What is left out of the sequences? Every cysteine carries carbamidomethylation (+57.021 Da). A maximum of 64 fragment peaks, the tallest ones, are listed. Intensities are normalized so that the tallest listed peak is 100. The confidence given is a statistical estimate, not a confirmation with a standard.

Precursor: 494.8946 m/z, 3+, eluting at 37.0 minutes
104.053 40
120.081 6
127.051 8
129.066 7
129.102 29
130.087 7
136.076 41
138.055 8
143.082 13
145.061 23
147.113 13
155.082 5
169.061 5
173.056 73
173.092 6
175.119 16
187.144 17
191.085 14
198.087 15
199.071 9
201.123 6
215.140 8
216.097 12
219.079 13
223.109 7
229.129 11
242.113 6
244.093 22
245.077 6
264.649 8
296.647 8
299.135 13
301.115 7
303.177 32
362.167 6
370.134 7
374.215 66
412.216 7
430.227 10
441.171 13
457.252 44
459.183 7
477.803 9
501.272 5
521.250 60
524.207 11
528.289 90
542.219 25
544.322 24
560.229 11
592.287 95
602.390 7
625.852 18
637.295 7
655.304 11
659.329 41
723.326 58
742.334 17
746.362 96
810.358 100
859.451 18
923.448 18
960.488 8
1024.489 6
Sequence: DGAGSATLSMAM(ox)AGAR (firm, 99%)
Chemical formula: C57H99N19O23S2; Precursor error: +1.2 ppm; Share of listed intensity explained: 79%; Backbone bonds with an ion: 12 of 15; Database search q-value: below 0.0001; Protein match: Malate dehydrogenase (SMACR_08400, A0A8S8ZBS2); Position in protein: 234-249; Species: Sordaria macrospora; Order not fixed by the main ion series: D1-G2, S5-A6, G14-A15
Peak annotations:
175.119 → y1+
303.177 → y3+
374.215 → y4+
521.250 → y5+
592.287 → y6+
296.647 → y6++
723.326 → y7+
362.167 → y7++
810.358 → y8+
923.448 → y9+
1024.489 → y10+
173.056 → b2+
244.093 → b3+
301.115 → b4+
459.183 → b6+
560.229 → b7+
229.129 → y2-NH3+
457.252 → y5-CH4SO+
528.289 → y6-CH4SO+
264.649 → y6-CH4SO++
659.329 → y7-CH4SO+
746.362 → y8-CH4SO+
960.488 → y10-CH4SO+
370.134 → b5-H2O+
441.171 → b6-H2O+
542.219 → b7-H2O+
655.304 → b8-H2O+
742.334 → b9-H2O+
145.061 → a2+
216.097 → a3+
129.066 → internal GA
155.082 → internal AT-H2O
173.092 → internal AT
187.144 → internal TL-CO
191.085 → internal SM-CO
201.123 → internal LS
215.140 → internal TL
219.079 → internal SM
104.053 → imm. M

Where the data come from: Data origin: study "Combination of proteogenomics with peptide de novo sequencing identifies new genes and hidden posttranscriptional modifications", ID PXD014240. Taxonomy: Sordaria macrospora. Digest: trypsin.